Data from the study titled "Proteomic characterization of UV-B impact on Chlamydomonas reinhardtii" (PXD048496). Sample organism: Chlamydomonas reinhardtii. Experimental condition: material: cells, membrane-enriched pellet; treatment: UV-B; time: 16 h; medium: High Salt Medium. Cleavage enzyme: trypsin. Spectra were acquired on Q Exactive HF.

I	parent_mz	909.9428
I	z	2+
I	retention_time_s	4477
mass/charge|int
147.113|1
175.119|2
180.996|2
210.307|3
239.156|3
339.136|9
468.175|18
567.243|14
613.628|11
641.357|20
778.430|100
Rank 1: (+27.99)-YFEVIM(+15.99)VDPAHNAIR (0.40)
Precursor neutral mass: 1817.871 Da
Annotation: y1 (175.119) | b2 (339.136) | b3 (468.175) | b4 (567.243) | y7 (778.430)